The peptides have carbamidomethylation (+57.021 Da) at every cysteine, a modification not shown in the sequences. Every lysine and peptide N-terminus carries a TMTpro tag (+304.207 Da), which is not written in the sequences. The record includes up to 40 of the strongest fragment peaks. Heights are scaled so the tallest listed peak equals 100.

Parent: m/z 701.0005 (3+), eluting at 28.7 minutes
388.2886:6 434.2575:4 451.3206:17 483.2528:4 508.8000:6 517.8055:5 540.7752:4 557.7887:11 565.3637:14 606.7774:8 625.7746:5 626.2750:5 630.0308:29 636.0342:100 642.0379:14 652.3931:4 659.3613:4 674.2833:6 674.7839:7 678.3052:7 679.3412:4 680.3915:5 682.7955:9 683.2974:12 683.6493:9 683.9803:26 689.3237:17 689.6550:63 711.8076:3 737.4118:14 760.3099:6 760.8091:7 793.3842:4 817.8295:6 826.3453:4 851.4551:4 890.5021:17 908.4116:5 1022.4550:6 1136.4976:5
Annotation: 451.3206 [y1], 565.3637 [y2], 737.4118 [y4], 1022.4550 [b6], 680.3915 [y3], 908.4116 [b5], 1136.4976 [b7], 483.2528 [y6²⁺], 434.2575 [b1], 793.3842 [b4], 851.4551 [y5], 679.3412 [b3]
Best match: EMNNDNNNNGDNK
Reliability: 0.99
Elemental formula: C70[13C]14H135N23[15N]4O33S
Calculated monoisotopic mass: 2099.9787 Da
Precursor error: +0.4 ppm
Explained intensity: 18%
Species: Plasmodium falciparum
Observed mass: 2099.980 Da

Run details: The analysed material came from Plasmodium falciparum 3D7. Sample details: strain: 3D7; material: schizonts; treatment: compound 2 for 2 h then washout for 15 min; extract: phosphopeptides (SMOAC TiO2 and Fe-NTA), high pH reversed-phase fraction; tmt mix: PKG-GFP control, pkg T695A and pkg T695E lines (rapamycin treated), 3 biological x 2 technical replicates; fraction: 4. Digestion of the proteins employed trypsin. Peptides were fragmented with CID and the spectra were recorded on Orbitrap Eclipse.